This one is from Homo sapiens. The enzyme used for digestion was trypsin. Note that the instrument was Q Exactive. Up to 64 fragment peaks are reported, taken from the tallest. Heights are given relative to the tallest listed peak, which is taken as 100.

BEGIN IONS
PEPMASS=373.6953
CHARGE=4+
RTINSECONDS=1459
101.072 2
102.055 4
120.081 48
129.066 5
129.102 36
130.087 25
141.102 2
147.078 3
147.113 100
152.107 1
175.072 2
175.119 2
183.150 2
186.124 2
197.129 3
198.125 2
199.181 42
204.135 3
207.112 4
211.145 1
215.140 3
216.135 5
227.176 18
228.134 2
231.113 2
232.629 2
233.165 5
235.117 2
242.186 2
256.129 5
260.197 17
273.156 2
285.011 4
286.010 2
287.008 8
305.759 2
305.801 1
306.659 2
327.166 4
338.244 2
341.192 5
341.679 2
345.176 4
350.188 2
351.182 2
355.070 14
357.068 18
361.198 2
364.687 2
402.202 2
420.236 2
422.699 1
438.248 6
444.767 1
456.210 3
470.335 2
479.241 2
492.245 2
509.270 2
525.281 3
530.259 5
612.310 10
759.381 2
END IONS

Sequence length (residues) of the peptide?
The peptide is 13 residues long.

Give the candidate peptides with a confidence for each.
SKEFQLFSSPHGK [99%]

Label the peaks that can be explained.
147.113 (y1) | 204.135 (y2) | 341.192 (y3) | 438.248 (y4) | 525.281 (y5) | 612.310 (y6) | 306.659 (y6^2) | 759.381 (y7) | 216.135 (b2) | 345.176 (b3) | 492.245 (b4) | 129.102 (y1-H2O) | 130.087 (y1-NH3) | 186.124 (y2-H2O) | 420.236 (y4-H2O) | 198.125 (b2-H2O) | 327.166 (b3-H2O) | 147.078 (internal SS-CO) | 175.072 (internal SS) | 235.117 (internal PH) | 101.072 (imm(Q)) | 102.055 (imm(E)) | 120.081 (imm(F))

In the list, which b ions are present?
b2, b3 and b4.

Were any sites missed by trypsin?
1, after K2.